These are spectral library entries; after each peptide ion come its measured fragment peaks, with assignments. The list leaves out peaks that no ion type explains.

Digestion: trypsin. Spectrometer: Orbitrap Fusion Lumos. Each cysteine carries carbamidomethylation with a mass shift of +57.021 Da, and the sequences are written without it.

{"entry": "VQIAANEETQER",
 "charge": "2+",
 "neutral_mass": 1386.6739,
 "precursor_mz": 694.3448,
 "peakList": [[101.071,1,"Imm-Q"],[157.133,2,"int IA-28"],[175.119,10,"y1"],[185.128,4,"int IA"],[200.139,4,"a2"],[211.107,22,"b2-17"],[214.155,5,"int QI-28"],[228.134,87,"b2"],[242.149,3,"int QI"],[256.166,2,"int IAA"],[304.161,3,"y2"],[313.187,3,"int QIA"],[341.218,16,"b3"],[370.208,2,"int IAAN"],[412.256,3,"b4"],[415.190,2,"y3-17"],[432.218,3,"y3"],[483.292,1,"b5"],[516.241,2,"y4-17"],[533.268,12,"y4"],[662.309,16,"y5"],[773.338,3,"y6-18"],[791.350,14,"y6"],[888.369,6,"y7-17"],[905.394,36,"y7"],[959.412,5,"y8-17"],[976.431,60,"y8"],[1029.467,2,"y9-18"],[1030.445,5,"y9-17"],[1047.468,100,"y9"],[1160.551,91,"y10"],[1270.600,9,"y11-18"]]}
Assignment confidence: firm